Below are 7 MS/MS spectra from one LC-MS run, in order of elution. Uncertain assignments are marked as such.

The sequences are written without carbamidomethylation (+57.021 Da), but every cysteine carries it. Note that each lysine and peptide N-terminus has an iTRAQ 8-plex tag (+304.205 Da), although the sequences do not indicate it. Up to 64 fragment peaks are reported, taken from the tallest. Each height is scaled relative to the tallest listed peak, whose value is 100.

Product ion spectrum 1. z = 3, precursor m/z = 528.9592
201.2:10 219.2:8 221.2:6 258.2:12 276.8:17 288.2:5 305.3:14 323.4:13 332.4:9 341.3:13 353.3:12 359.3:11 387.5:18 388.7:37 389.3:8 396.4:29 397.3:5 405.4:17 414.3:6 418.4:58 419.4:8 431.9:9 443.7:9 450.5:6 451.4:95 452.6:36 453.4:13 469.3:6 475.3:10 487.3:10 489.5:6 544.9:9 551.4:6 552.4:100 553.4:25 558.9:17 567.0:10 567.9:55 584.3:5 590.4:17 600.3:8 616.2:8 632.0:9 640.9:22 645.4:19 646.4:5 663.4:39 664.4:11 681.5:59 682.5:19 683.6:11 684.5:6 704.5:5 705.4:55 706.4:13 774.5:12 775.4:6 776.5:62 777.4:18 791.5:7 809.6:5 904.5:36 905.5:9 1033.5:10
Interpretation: LGDDAQETK
Reliability: near certain, 99%
Ions assigned:
y2++	276.8
y3++	341.3
b4++	353.3
b5++	388.7
y4-H2O++	396.4
y4++	405.4
b1+	418.4
b1+ M+1	419.4
y5-H2O++	431.9
y1+	451.4
b2+	475.3
y6-H2O++	489.5
y2+	552.4
y2+ M+1	553.4
b8-H2O++	558.9
b8++	567.9
y8++	584.3
b3+	590.4
y3-H2O+	663.4
y3+	681.5
y3+ M+1	682.5
b4+	705.4
b4+ M+1	706.4
b5+	776.5
b5+ M+1	777.4
y4-H2O+	791.5
y4+	809.6
b6+	904.5
b6+ M+1	905.5
b7+	1033.5

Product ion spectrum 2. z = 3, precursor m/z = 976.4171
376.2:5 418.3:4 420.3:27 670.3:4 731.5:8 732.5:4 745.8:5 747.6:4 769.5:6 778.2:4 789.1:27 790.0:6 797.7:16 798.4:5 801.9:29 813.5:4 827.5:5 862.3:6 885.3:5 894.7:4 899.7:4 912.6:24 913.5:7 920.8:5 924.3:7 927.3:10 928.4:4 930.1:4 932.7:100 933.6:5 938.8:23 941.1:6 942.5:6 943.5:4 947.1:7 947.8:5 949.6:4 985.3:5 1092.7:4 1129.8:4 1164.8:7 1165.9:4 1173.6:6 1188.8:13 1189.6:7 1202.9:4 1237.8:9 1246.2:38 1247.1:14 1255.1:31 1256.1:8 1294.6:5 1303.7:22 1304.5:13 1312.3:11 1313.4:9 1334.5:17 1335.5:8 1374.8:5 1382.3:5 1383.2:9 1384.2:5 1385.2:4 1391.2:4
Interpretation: DYSGSQGGYDRYSGGNYRDNYDN
Reliability: very likely, 90%
Ions assigned:
b1+	420.3
b3+	670.3
b11++	745.8
y13++	797.7
b19+++	801.9
b12++	827.5
b14++	899.7
b22+++	932.7
b6+	942.5
b10+	1334.5
b10+ M+1	1335.5

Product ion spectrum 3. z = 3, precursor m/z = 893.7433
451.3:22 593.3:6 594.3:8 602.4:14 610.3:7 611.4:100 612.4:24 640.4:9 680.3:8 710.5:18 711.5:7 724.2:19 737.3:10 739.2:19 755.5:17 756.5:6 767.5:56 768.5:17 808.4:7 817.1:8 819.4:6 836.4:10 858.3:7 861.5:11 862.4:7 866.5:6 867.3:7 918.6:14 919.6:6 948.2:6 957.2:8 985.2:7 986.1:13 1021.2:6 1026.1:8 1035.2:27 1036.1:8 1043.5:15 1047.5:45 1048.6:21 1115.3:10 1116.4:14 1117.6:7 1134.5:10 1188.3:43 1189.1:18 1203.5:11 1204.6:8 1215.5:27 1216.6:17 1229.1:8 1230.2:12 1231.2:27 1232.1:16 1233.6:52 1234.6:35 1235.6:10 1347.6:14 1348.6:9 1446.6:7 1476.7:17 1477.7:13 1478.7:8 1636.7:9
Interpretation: TYADYESVNECM[+15.9949]EGVCK
Reliability: near certain, 99%
Ions assigned:
y1+	451.3
y2-H2O+	593.3
y2-NH3+	594.3
y7++	602.4
y2+	611.4
b3+	640.4
y3+	710.5
y3+ M+1	711.5
y9++	724.2
b10++	739.2
b4+	755.5
b4+ M+1	756.5
y4+	767.5
y4+ M+1	768.5
y11++	817.1
b5+	918.6
b5+ M+1	919.6
b13++	957.2
b15-H2O++	1026.1
b15++	1035.2
y6+	1043.5
b6+	1047.5
b6+ M+1	1048.6
b16++	1115.3
b7+	1134.5
y7+	1203.5
y7+ M+1	1204.6
b8+	1233.6
b8+ M+1	1234.6
b9+	1347.6
b9+ M+1	1348.6
y9+	1446.6
b10+	1476.7
b10+ M+1	1477.7
b11+	1636.7

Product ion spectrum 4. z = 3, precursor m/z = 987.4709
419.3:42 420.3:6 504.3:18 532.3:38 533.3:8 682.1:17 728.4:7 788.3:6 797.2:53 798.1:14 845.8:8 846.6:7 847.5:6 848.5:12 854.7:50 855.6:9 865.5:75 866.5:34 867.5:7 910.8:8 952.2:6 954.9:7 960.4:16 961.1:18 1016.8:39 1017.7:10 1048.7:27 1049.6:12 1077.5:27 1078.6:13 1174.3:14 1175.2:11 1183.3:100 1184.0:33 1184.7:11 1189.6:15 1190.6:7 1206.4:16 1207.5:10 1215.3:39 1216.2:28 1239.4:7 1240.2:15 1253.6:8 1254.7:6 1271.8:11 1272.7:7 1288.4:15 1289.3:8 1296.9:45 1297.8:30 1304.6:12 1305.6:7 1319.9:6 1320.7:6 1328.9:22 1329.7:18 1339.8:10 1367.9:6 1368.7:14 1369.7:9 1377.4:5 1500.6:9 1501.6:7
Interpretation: NIPQM[+15.9949]SFDDTEREPDQTFSLNR
Reliability: very likely, 90%
Ions assigned:
b1+	419.3
b1+ M+1	420.3
a2+	504.3
b2+	532.3
b2+ M+1	533.3
y11++	682.1
y13++	797.2
y7-NH3+ or y21+++	848.5
y14++	854.7
y7+	865.5
y7+ M+1	866.5
b15++	1048.7
y9+	1077.5
y9+ M+1	1078.6
y10-NH3+	1189.6
y10-NH3+ M+1	1190.6
y10+	1206.4
y10+ M+1	1207.5
y20++	1215.3
b8+	1253.6
b8+ M+1	1254.7
y21++	1271.8
b9+	1368.7
b9+ M+1	1369.7

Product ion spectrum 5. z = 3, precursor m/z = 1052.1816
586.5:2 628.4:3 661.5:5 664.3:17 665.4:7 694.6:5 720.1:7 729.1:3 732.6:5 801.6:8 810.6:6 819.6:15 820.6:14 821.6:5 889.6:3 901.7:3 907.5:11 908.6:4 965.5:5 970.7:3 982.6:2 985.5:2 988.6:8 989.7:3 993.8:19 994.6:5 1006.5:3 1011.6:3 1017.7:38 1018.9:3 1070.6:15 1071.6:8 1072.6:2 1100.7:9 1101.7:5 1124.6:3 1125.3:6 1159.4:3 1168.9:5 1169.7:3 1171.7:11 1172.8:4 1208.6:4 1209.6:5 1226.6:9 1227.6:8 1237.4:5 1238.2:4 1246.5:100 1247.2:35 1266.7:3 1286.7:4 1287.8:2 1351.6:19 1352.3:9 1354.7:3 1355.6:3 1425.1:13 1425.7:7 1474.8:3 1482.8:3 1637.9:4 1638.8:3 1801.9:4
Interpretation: AGLDASPLAADTSYYQGVYSRPIM[+15.9949]NSS
Reliability: near certain, 99%
Ions assigned:
b4+	661.5
y6+	664.3
y6+ M+1	665.4
b13-H2O++	729.1
b5+	732.6
b6-H2O+	801.6
b14-H2O++	810.6
b6+ or b14++	819.6
y8-H2O+	889.6
y8+	907.5
y8+ M+1	908.6
b17++	993.8
b8-H2O+	1011.6
y9+	1070.6
y9+ M+1	1071.6
b9+	1100.7
b9+ M+1	1101.7
b19++	1124.6
b10+	1171.7
b10+ M+1	1172.8
y11-H2O+	1208.6
y11-NH3+	1209.6
y11+	1226.6
y11+ M+1	1227.6
b21++	1246.5
y23++	1247.2
b11+	1286.7
b11+ M+1	1287.8
b23++	1351.6
y12+	1354.7
y12+ M+1	1355.6
b24++	1425.1
b13+	1474.8
b14+	1637.9
b14+ M+1	1638.8

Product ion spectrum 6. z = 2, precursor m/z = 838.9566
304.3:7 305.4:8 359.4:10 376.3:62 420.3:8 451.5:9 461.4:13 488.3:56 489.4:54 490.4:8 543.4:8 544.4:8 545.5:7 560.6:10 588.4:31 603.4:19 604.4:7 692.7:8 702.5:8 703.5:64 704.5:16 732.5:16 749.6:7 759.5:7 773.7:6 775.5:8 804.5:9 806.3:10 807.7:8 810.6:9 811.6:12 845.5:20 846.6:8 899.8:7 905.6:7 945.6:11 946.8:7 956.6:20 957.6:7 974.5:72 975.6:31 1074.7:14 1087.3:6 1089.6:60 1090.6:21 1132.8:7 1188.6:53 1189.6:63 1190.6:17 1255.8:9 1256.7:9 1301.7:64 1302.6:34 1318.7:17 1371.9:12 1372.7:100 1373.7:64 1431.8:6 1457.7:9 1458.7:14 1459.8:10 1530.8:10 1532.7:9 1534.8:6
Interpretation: DLGLEVEELAER
Reliability: toss-up, 40%
Ions assigned:
y2+	304.3
b1+	420.3
y4+	488.3
b4+	703.5
b4+ M+1	704.5
a5+	804.5
y7+	845.5
y7+ M+1	846.6
y8-H2O+	956.6
y8+	974.5
y8+ M+1	975.6
b8+	1189.6
b8+ M+1	1190.6

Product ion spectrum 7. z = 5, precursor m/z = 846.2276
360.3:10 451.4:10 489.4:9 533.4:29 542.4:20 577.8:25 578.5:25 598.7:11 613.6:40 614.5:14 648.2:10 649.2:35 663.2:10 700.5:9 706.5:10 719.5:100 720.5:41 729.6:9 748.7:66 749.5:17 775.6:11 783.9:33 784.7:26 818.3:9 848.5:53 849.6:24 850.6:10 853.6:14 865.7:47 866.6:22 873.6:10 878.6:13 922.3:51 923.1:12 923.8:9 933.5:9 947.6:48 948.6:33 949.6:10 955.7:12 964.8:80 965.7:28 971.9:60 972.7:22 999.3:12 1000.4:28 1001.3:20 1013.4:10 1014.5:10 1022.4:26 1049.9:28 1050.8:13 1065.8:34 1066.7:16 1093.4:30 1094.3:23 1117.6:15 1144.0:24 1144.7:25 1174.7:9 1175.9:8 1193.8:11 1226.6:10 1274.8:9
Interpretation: ALCGFTEAAAQAAYLVGVSDPNSQAGQQGLVEPTQFAR
Reliability: very likely, 90%
Ions assigned:
y6++	360.3
b2+	489.4
b9++	613.6
b4+	706.5
y6+	719.5
y6+ M+1	720.5
y7+	848.5
y7+ M+1	849.6
b5+	853.6
b14++	865.7
b15++	922.3
y8+	947.6
y8+ M+1	948.6
y18++	964.8
y19++	1022.4
y20++	1065.8
b19++	1093.4
y10+	1117.6
y22++	1144.0

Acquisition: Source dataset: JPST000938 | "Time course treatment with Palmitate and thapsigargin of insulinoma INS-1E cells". Biological source: Rattus rattus. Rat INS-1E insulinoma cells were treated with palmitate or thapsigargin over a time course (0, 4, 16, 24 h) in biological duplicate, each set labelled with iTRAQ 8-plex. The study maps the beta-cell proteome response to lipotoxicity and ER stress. Sample details: material: INS-1E insulinoma cells; strain: INS-1E. Enzymatic digestion was performed using trypsin. Instrument = LTQ Orbitrap Velos; fragmentation = CID. Fragment m/z values are accurate only to about 0.5.